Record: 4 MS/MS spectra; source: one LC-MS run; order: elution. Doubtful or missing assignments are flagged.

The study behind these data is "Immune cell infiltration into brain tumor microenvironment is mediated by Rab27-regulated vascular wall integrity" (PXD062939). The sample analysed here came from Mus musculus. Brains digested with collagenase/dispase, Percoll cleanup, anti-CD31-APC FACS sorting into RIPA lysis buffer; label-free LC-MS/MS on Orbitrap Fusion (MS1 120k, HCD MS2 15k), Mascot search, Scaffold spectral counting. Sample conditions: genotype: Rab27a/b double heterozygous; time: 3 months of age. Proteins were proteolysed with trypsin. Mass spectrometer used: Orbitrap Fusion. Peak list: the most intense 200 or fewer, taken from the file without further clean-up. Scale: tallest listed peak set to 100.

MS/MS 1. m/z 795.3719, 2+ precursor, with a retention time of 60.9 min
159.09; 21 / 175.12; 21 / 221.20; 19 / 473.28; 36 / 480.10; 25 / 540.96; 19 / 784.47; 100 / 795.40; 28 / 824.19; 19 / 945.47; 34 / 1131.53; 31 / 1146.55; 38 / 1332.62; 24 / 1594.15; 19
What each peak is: y1 +R 175.12 | y4 +GQI 473.28 | y7 +PTI 784.47 | y8 +C[+58.0055] 945.47 | y10 +SN 1146.55 | y11 +W 1332.62 | immonium W 159.09
Best candidate: EQWSNC[+58.0055]PTIGQIR
Match probability: 0.90
Close rivals: n/a
From protein: Cathepsin B (Ctsb, P10605)

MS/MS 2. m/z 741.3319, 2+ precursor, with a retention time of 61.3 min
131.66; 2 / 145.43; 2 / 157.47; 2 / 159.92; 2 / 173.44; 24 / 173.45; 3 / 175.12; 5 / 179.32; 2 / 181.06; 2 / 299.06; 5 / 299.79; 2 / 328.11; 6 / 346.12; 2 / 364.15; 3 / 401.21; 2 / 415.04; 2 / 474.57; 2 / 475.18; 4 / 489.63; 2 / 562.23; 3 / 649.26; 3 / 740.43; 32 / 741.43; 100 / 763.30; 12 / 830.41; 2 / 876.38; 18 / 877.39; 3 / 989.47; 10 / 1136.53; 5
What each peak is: y1 +R 175.12 | y3 +PE 401.21 | y4 +C[+58.0055] 562.23 | y5 +S 649.26 | y6 +N 763.30 | y7 +L 876.38 | y8 +L 989.47 | y9 +F 1136.53 | b3 +ESE 346.12 | b3-H2O 328.11 | b4-H2O 475.18 | int. SEF 364.15 | y7 isotope 877.39
Best candidate: ESEFLLNSC[+58.0055]PER
Match probability: 0.90
Close rivals: n/a
From protein: IgG receptor FcRn large subunit p51 (Fcgrt, Q61559)

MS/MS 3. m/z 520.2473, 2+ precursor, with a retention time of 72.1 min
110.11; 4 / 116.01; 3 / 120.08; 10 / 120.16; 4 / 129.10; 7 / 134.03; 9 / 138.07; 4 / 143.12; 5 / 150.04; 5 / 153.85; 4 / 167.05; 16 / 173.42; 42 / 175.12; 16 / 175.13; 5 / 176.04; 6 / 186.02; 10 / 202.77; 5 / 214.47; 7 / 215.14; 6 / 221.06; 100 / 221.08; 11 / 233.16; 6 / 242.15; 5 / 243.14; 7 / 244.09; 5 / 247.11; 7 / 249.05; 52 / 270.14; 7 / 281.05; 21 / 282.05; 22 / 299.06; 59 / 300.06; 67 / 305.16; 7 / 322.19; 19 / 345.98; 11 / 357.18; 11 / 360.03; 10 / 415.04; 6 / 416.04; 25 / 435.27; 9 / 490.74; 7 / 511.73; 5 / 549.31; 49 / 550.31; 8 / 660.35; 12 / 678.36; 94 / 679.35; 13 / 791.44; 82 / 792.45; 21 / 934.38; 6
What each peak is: y1 +R 175.12 | y2 +F 322.19 | y3 +I 435.27 | y4 +N 549.31 | y5 +E 678.36 | y6 +I 791.44 | b2 +SC[+58.0055] 249.05 | y2-NH3 305.16 | y5-H2O 660.35 | a2 221.06 | prec-NH3++ 511.73 | int. IEN 357.18 | immonium F 120.08 | y4 isotope 550.31 | y5 isotope 679.35 | y6 isotope 792.45
Best candidate: SC[+58.0055]IENIFR
Match probability: 0.90
Close rivals: n/a
From protein: Inositol-3-phosphate synthase 1 (Isyna1, Q9JHU9)

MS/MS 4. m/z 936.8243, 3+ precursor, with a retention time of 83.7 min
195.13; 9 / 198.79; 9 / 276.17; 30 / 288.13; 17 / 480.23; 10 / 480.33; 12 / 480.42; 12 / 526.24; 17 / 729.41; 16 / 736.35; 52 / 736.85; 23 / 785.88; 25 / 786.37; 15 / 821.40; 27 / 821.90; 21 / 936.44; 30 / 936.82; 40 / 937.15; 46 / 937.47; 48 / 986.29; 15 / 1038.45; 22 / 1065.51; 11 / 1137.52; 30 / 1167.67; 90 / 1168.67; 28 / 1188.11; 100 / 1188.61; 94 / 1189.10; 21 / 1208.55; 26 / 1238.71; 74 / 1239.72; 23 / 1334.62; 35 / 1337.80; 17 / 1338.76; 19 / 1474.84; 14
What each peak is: y7 729.41 | y11 1167.67 | y12 +A 1238.71 | y14 +HV 1474.84 | y22++ 1188.11 | b12 1334.62 | b13++ +H 736.35 | b14++ +V 785.88 | b15++ +A 821.40 | b3-H2O 288.13 | prec+++ 936.82 | int. FK 276.17 | b13++ isotope 736.85 | b14++ isotope 786.37 | b15++ isotope 821.90 | prec+++ isotope 937.15 | y11 isotope 1168.67 | y22++ isotope 1188.61
Best candidate: ASFKPAEDLC[+58.0055]TLHVAPILDNQAVAVK
Match probability: 0.60
Close rivals: n/a